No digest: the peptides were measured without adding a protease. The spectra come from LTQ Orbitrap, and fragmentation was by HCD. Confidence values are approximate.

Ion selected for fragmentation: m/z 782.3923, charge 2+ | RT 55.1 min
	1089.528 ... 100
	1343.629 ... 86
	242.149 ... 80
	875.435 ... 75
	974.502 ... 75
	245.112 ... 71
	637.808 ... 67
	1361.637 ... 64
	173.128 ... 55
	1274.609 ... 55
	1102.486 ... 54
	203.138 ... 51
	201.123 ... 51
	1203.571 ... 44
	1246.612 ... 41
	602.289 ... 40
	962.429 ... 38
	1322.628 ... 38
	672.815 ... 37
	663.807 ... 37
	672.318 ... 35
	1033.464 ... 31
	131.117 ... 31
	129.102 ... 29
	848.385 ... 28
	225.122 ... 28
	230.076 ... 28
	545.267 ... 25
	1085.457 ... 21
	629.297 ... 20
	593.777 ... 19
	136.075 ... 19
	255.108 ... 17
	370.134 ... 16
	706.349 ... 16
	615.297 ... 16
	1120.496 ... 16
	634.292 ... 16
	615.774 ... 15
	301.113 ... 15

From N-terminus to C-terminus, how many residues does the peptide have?
Number of residues: 14.

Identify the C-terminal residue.
A, that is, alanine.

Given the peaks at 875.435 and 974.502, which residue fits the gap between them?
The match is valine (V): gap 99.067, residue mass 99.068.

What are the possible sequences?
- LQSFRQDVDNASLA (confidence 99%)

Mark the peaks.
203.138: y2
1322.628: y12
242.149: b2
875.435: b7
974.502: b8
1089.528: b9
545.267: b9^2
1203.571: b10
602.289: b10^2
1274.609: b11
637.808: b11^2
1361.637: b12
672.318: y7-NH3
225.122: b2-NH3
593.777: b10-NH3^2
629.297: b11-NH3^2
1343.629: b12-H2O
672.815: b12-NH3^2
1246.612: a11
173.128: int SL-CO
201.123: int SL
230.076: int DN
301.113: int DNA

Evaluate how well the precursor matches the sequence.
m/z calculated: 782.3917. Resulting error: +0.7 ppm.